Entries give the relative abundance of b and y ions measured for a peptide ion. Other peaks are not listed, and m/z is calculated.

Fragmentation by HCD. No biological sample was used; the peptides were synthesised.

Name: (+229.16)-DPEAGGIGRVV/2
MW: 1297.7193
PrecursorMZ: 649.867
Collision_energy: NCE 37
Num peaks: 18
217.155 5 y2+
345.197 100 b1+
373.256 1 y3+
430.277 3 y4+
442.250 1 b2+
477.772 2 y10++
541.793 25 b9++
571.292 11 b3+
591.327 3 b10++
642.330 5 b4+
657.404 5 y7+
699.351 3 b5+
728.441 14 y8+
756.373 16 b6+
857.484 2 y9+
869.457 4 b7+
926.478 2 b8+
954.537 58 y10+

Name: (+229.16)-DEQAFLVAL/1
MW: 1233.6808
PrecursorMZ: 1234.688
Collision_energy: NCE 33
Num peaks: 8
345.197 17 b1+
474.240 23 b2+
602.298 45 b3+
673.335 69 b4+
820.404 100 b5+
933.488 83 b6+
1032.556 41 b7+
1103.593 14 b8+

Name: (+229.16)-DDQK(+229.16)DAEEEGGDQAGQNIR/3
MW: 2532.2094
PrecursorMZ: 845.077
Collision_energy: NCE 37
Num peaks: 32
175.119 24 y1+
288.203 3 y2+
345.197 18 b1+
402.246 3 y3+
460.224 50 b2+
473.274 9 b4++
530.787 100 b5++
566.306 15 b6++
587.326 12 y5+
588.283 6 b3+
630.827 35 b7++
658.363 12 y6+
695.349 29 b8++
759.870 26 b9++
786.422 53 y7+
788.381 9 b10++
816.891 9 b11++
874.405 47 b12++
901.449 3 y8+
938.434 12 b13++
958.470 6 y9+
973.474 3 y16++
973.953 9 b14++
1002.463 6 b15++
1015.492 21 y10+
1037.504 15 y17++
1095.017 9 y18++
1144.534 12 y11+
1180.056 9 b18++
1273.577 6 y12+
1402.619 3 y13+
1473.656 12 y14+

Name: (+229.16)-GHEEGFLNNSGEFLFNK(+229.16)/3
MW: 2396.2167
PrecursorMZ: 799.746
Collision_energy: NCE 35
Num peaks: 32
212.629 4 b2++
277.150 9 b3++
287.192 7 b1+
341.672 15 b4++
370.182 70 b5++
376.276 39 y1+
424.251 32 b2+
443.716 38 b6++
490.319 68 y2+
500.258 15 b7++
553.293 27 b3+
557.280 18 b8++
614.301 11 b9++
637.387 100 y3+
657.817 8 b10++
682.336 28 b4+
686.328 3 b11++
739.357 46 b5+
750.471 43 y4+
750.849 6 b12++
886.426 63 b6+
897.540 24 y5+
999.510 32 b7+
1026.582 4 y6+
1083.604 13 y7+
1113.553 18 b8+
1170.636 6 y8+
1227.596 6 b9+
1284.679 2 y9+
1371.649 2 b11+
1398.721 2 y10+
1500.692 4 b12+

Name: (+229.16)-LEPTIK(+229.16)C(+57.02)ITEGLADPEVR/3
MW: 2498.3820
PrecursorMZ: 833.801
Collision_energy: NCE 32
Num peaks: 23
175.119 6 y1+
274.187 23 y2+
343.254 6 b1+
472.297 13 b2+
500.283 100 y4+
570.873 4 b6++
650.889 4 b7++
707.431 5 b8++
757.954 5 b9++
783.481 1 b5+
822.476 10 b10++
850.987 5 b11++
856.452 3 y8+
858.961 1 y13++
907.529 5 b12++
943.047 4 b13++
985.495 1 y9+
1000.561 91 b14++
1014.553 7 y16++
1079.075 2 y17++
1086.543 2 y10+
1113.608 6 b16++
1163.142 2 b17++